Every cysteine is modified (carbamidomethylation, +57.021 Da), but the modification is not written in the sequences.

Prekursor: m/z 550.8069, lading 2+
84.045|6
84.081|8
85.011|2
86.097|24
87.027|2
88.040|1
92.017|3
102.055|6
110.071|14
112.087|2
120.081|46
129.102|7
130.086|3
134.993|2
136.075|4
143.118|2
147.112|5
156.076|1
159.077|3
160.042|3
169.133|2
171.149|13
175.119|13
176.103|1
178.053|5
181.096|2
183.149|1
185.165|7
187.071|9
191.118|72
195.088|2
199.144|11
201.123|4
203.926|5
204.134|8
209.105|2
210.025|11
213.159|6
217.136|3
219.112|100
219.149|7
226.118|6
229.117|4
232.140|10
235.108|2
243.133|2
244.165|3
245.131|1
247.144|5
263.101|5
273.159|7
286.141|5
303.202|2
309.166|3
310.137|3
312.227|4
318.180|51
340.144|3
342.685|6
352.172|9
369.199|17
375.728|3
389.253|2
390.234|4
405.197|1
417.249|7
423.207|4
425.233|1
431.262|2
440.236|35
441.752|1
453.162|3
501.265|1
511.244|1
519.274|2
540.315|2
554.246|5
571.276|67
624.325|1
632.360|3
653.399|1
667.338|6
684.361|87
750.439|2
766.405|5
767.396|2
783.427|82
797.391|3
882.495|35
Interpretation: AFVVLMAHGR (almost certain, 99%)
PTMs: none
Molecular formula: C50H81N15O11S
Monoisotopic mass: 1099.5961 Da
Protein match: Caspase-14 (CASP14, P31944)
Location: 82-91
Measured neutral mass: 1099.599 Da
Residues whose order the peaks leave open: A1-F2
Fragment ions: {"86.097": "immonium L/I", "110.071": "immonium H", "112.087": "immonium R-NH3", "120.081": "immonium F", "171.149": "internal VV-CO", "175.119": "y1", "185.165": "internal VL-CO", "191.118": "a2", "195.088": "internal HG", "199.144": "internal VV", "209.105": "internal AH", "213.159": "internal VL", "217.136": "internal LM-CO", "219.112": "b2", "219.149": "internal FV-CO", "232.140": "y2", "245.131": "internal LM", "247.144": "internal FV", "286.141": "y5^2+", "312.227": "internal VVL", "318.180": "b3", "340.144": "internal MAH", "342.685": "y6^2+", "352.172": "y3-NH3", "369.199": "y3", "389.253": "a4", "417.249": "b4", "423.207": "y4-NH3", "440.236": "y4", "441.752": "y8^2+", "554.246": "y5-NH3", "571.276": "y5", "667.338": "y6-NH3", "684.361": "y6", "766.405": "y7-NH3", "783.427": "y7", "882.495": "y8"}

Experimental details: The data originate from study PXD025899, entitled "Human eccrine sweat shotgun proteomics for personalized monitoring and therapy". Source organism: Homo sapiens. Sample details: material: eccrine sweat; clinical group: healthy. Enzyme: trypsin. Mass spectrometer used: Q Exactive Plus. Peaks come from MaxQuant's processed lists, in which most multiply charged fragments are given as 1+.